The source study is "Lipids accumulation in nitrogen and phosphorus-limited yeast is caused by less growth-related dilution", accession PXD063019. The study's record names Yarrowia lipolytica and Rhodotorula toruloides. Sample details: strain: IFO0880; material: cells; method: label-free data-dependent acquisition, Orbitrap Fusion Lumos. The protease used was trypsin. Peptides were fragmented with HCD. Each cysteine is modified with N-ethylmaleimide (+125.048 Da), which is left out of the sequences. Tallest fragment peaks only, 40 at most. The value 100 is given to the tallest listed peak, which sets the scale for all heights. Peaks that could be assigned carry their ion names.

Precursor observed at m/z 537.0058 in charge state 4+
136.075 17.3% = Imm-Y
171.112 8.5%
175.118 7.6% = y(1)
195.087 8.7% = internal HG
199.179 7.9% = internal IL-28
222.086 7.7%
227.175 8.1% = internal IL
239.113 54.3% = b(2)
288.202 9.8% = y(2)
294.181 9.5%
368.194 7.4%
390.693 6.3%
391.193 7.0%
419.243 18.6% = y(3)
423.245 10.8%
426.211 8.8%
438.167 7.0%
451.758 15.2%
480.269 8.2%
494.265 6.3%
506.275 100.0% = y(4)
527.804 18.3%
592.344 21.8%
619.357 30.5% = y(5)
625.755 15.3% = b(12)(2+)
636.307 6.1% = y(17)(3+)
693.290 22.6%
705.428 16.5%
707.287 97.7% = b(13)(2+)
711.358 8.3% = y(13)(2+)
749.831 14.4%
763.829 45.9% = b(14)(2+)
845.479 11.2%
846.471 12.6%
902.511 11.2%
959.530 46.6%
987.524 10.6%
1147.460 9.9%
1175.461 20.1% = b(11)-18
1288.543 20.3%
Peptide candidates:
1. THPEMQGMSHGGYILSMIR, probability 99%
Mass error: -1.1 ppm; Intensity explained: 59%; Bond coverage: 9 of 18; Neutral mass: 2143.994 Da; Order not shown by the fragments: T1-H2, P3-Q6, G7-G12